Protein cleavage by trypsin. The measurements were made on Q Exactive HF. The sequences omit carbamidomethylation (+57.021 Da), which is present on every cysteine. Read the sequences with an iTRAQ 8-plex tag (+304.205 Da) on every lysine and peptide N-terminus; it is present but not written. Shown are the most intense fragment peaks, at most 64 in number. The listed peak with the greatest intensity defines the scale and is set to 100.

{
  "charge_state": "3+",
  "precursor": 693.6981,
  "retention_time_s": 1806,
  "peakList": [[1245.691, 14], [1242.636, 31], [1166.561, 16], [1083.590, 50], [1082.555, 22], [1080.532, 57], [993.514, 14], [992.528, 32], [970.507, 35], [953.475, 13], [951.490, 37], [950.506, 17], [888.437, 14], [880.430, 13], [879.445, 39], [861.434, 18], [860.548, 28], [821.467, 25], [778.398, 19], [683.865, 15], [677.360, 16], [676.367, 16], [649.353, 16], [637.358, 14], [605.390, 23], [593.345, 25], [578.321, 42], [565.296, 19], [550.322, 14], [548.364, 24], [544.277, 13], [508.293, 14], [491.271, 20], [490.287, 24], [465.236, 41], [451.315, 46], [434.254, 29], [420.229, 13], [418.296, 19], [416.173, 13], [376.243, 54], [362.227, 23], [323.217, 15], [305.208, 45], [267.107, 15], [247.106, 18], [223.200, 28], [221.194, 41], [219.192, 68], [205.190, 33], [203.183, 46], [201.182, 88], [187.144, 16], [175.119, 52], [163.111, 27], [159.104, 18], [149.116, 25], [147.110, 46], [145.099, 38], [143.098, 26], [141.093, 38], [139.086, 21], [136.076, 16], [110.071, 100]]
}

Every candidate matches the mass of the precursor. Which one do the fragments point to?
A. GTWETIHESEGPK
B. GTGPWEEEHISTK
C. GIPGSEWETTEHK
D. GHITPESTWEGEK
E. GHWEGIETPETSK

A (GTWETIHESEGPK).

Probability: 99%
Ion assignments:
mz,ion
451.32,y1
548.36,y2
605.39,y3
821.47,y5
950.51,y6
544.28,y7++
362.23,b1
649.35,b3
778.40,b4
879.45,b5
992.53,b6
565.30,b7++
861.43,b5-H2O
110.07,immonium H
305.21,tag ion